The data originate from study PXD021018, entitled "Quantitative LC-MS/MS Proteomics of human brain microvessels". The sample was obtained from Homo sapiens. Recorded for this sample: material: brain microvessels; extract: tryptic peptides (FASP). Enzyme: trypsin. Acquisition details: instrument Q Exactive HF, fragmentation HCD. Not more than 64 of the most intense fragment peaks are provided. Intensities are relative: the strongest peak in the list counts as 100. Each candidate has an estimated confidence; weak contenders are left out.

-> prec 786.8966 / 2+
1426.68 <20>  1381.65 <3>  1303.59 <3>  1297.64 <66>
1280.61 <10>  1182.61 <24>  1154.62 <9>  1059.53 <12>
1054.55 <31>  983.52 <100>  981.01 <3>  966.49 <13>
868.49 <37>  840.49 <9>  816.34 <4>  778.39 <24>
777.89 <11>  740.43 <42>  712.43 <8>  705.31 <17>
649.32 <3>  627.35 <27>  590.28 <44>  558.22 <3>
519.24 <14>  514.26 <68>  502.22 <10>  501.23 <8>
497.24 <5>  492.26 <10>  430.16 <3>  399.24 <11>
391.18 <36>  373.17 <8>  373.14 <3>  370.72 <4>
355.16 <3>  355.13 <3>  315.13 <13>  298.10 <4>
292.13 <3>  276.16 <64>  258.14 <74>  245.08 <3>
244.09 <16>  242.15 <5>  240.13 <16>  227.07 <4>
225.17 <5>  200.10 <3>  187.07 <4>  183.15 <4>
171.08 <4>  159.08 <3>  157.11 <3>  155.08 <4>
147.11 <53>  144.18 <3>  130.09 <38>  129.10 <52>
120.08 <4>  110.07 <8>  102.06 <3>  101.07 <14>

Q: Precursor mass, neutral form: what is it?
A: 1571.779 Da = 2 × (m/z − 1.00728).

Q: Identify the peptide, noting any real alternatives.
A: RLEDLLQDAQDEK [very strong]

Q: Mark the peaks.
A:
| m/z | ion |
|---|---|
| 983.52 | b8 |
| 258.14 | y2-H2O |
| 514.26 | b4 |
| 1297.64 | b11 |
| 276.16 | y2 |
| 147.11 | y1 |
| 129.10 | y1-H2O |
| 590.28 | y5 |
| 740.43 | b6 |
| 130.09 | y1-NH3 |
| 868.49 | b7 |
| 391.18 | y3 |
| 1054.55 | b9 |
| 627.35 | b5 |
| 1182.61 | b10 |
| 778.39 | precursor-NH3(2+) |
| 1426.68 | b12 |
| 705.31 | y6 |
| 244.09 | int. QD |
| 519.24 | y4 |
| 101.07 | imm Q |
| 315.13 | int. QDA |
| 966.49 | b8-NH3 |
| 1059.53 | y9 |
| 399.24 | b3 |
| 777.89 | precursor-H2O(2+) |
| 1280.61 | b11-NH3 |
| 502.22 | y4-NH3 |
| 492.26 | b8(2+) |
| 1154.62 | a10 |
| 840.49 | a7 |
| 712.43 | a6 |
| 501.23 | y4-H2O |
| 373.17 | y3-H2O |
| 242.15 | int. LQ |
| 497.24 | b4-NH3 |
| 816.34 | y7-NH3 |
| 370.72 | b6(2+) |
| 187.07 | int. DA |
| 227.07 | int. ED-H2O |
| 430.16 | int. DAQD |
| 200.10 | int. AQ |
| 373.14 | int. QDE |
| 649.32 | b11(2+) |
| 245.08 | int. ED |
| 102.06 | imm E |
| 355.13 | int. QDE-H2O |
| 159.08 | int. DA-CO |

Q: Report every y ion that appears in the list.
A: y1, y2, y3, y4, y5, y6 and y9.